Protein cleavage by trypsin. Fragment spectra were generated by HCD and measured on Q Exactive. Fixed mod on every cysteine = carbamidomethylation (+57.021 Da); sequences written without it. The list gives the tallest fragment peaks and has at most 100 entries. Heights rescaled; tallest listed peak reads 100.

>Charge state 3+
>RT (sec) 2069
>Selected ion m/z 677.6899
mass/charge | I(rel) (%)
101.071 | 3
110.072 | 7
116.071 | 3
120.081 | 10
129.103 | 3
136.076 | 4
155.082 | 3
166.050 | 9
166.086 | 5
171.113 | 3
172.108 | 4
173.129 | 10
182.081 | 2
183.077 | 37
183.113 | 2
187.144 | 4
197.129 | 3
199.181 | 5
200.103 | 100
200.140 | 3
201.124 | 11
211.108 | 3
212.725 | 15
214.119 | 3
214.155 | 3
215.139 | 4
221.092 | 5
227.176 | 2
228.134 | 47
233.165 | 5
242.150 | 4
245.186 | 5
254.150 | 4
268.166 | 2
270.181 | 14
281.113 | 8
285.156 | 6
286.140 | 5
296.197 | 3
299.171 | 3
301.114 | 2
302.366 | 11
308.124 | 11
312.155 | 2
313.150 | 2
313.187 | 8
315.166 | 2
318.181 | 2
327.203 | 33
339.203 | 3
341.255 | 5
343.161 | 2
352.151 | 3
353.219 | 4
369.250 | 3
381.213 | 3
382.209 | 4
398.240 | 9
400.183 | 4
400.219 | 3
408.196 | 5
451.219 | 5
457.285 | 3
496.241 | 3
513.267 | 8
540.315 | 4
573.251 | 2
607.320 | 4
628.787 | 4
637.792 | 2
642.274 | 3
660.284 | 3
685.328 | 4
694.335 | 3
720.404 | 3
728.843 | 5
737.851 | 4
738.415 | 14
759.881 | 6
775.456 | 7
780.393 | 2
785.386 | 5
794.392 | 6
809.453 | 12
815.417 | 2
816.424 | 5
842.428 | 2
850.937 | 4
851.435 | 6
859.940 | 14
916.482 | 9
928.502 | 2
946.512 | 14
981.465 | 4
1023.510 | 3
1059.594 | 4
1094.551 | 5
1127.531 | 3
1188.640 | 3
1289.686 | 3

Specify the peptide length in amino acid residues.
The peptide is 19 residues long.

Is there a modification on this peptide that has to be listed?
No, none.

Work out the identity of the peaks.
245.186: y2; 540.315: y5; 738.415: y7; 809.453: y8; 946.512: y9; 1059.594: y10; 1188.640: y11; 1289.686: y12; 759.881: y14++; 816.424: y15++; 859.940: y16++; 916.482: y17++; 200.103: b2; 313.187: b3; 400.219: b4; 227.176: y2-H2O; 720.404: y7-H2O; 928.502: y9-H2O; 850.937: y16-H2O++; 851.435: y16-NH3++; 183.077: b2-NH3; 382.209: b4-H2O; 172.108: a2; 173.129: IS-CO internal; 183.113: IS-H2O internal; 187.144: TI-CO internal; 197.129: TI-H2O internal; 200.140: LN-CO internal; 201.124: IS internal; 214.155: QI-CO internal; 215.139: TI internal; 228.134: LN internal; 242.150: QI internal; 315.166: SLN internal; 343.161: LND internal; 607.320: PTHGTI internal; 101.071: imm Q; 110.072: imm H

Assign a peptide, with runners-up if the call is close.
AQISLNDTEIHAPTHGTIL
Confidence: confident, 99%

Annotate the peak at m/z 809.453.
Identity of m/z 809.453: y8 - the last 8 residues (APTHGTIL), charge 1+.

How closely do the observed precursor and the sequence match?
The m/z calculates to 677.6884, so the error is +2.3 ppm.